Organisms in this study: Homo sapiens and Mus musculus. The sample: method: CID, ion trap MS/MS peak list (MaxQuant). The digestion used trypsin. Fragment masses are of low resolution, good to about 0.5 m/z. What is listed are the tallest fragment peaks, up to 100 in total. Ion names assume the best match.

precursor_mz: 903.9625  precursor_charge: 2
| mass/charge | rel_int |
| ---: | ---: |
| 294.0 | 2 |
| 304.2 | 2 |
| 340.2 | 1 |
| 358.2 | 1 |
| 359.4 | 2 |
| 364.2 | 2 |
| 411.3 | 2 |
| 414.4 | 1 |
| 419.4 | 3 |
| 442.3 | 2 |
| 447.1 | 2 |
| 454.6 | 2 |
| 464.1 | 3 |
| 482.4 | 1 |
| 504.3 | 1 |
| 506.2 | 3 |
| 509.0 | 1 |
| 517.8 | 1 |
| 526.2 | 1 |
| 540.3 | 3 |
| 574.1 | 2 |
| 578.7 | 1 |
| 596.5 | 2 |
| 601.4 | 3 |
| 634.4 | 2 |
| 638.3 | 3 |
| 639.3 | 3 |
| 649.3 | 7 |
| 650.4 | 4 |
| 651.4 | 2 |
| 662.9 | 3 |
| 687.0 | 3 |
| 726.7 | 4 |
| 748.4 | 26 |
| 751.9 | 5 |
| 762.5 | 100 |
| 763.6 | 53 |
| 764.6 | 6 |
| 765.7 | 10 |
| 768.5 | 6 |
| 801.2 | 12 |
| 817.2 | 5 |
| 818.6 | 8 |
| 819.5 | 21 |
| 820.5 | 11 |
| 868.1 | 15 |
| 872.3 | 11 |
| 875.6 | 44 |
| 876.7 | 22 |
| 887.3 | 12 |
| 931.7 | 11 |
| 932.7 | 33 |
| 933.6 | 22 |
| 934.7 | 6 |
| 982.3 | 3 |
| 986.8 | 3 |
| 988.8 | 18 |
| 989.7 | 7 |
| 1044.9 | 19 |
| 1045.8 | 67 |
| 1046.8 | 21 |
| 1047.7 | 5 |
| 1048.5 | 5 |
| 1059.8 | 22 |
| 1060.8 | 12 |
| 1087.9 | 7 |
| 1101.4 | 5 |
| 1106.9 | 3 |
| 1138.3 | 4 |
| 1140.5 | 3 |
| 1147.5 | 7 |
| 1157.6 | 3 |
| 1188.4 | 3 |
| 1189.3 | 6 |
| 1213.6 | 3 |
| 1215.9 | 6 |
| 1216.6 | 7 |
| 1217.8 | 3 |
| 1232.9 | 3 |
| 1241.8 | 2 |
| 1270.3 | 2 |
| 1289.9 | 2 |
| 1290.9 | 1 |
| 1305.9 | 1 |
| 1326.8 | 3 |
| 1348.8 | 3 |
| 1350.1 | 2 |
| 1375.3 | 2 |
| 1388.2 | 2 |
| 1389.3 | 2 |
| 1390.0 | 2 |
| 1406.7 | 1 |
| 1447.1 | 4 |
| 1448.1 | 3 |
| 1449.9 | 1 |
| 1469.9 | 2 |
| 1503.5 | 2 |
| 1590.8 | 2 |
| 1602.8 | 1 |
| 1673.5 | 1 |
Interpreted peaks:
| m/z | ion |
|---|---|
| 304.2 | y2 +ER |
| 419.4 | y3 +D |
| 762.5 | y6 +PFV |
| 875.6 | y7 +L |
| 988.8 | y8 +L |
| 1059.8 | y9 +A |
| 1215.9 | y11 +GV |
| 765.7 | y13(2+) +WQ |
| 801.2 | y14(2+) +A |
| 649.3 | b5 |
| 748.4 | b6 +V |
| 819.5 | b7 +A |
| 932.7 | b8 +L |
| 1045.8 | b9 +L |
| 1289.9 | b11 +PF |
| 1326.8 | y12-17 |
| 650.4 | b5+i |
| 763.6 | y6+i |
| 820.5 | b7+i |
| 876.7 | y7+i |
| 933.6 | b8+i |
| 989.7 | y8+i |
| 1046.8 | b9+i |
| 1060.8 | y9+i |
| 1290.9 | b11+i |
Candidate peptides:
#1 (+43.01)-YAWQGVALLPFVDER, probability 90%
Chemical formula: C85H123N21O23
Calculated mass: 1805.9101 Da
Error: +0.2 ppm
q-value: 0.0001
Neutral mass: 1805.910 Da
Order not fixed by the main ion series: W3-Q4, P10-F11, E14-R15